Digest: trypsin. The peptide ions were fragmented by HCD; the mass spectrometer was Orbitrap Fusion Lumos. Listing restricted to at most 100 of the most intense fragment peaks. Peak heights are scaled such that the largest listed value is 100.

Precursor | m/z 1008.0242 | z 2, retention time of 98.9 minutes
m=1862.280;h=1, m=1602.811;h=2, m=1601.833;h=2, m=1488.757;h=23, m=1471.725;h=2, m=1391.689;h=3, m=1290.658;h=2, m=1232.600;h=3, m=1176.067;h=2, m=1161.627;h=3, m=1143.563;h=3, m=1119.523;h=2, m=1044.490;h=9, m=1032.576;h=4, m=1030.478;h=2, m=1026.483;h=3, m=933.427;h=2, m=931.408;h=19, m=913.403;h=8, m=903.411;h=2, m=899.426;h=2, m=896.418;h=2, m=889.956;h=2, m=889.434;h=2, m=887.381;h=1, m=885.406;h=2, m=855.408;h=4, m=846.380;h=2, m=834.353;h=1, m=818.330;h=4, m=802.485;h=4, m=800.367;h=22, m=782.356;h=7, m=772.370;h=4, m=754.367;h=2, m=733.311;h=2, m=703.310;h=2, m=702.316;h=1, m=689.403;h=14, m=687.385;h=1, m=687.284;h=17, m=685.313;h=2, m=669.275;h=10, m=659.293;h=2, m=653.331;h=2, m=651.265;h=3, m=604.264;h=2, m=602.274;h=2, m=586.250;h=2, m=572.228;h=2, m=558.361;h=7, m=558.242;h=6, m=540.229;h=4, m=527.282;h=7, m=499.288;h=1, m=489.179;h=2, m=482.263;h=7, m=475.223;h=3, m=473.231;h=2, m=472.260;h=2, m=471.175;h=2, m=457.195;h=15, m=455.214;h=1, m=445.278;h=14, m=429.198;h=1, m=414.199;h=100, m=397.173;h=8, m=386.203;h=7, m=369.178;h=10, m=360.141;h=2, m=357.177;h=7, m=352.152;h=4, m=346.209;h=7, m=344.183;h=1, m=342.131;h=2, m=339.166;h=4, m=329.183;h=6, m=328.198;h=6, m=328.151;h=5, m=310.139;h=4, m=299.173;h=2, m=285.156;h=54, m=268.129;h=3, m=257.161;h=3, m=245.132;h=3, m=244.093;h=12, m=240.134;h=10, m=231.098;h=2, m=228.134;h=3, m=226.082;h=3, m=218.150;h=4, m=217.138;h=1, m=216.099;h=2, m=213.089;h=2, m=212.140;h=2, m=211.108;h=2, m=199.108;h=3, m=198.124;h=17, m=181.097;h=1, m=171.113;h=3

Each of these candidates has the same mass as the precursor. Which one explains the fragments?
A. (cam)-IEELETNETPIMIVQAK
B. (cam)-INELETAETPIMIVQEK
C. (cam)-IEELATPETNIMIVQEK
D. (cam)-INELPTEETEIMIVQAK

Answer: D
b and y ions matched in the spectrum: 9 for A, 6 for B, 2 for C and 15 for D.

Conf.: 0.85
Marked peaks: b3 = 414.199 | b2 = 285.156 | y13 = 1488.757 | internal-PTEETE = 687.284 | internal-PTEE = 457.195 | y4 = 445.278 | y6 = 689.403 | internal-NE = 244.093 | b3-NH3 = 397.173 | internal-NEL = 357.177 | b4 = 527.282 | a3 = 386.203 | y5 = 558.361 | y3 = 346.209 | y3-NH3 = 329.183 | y3-H2O = 328.198 | internal-PTEET = 558.242 | internal-PTE = 328.151 | y9 = 1032.576 | y2 = 218.150 | internal-NEL-H2O = 339.166 | internal-PTE-H2O = 310.139 | y7 = 802.485 | internal-VQ = 228.134 | internal-NE-H2O = 226.082 | a2 = 257.161 | b1 = 171.113 | internal-IM = 245.132 | internal-PT = 199.108 | internal-TEIM = 475.223 | b2-NH3 = 268.129 | y10 = 1161.627 | y13-NH3 = 1471.725 | internal-TEE = 360.141 | y14 = 1601.833 | y11 = 1290.658 | internal-TE = 231.098 | internal-TE-H2O = 213.089 | internal-VQA = 299.173 | internal-TEE-H2O = 342.131 | internal-NE-CO = 216.099 | internal-MIVQ = 472.260 | internal-IM-CO = 217.138 | a4 = 499.288 | internal-TEI = 344.183 | internal-PT-H2O = 181.097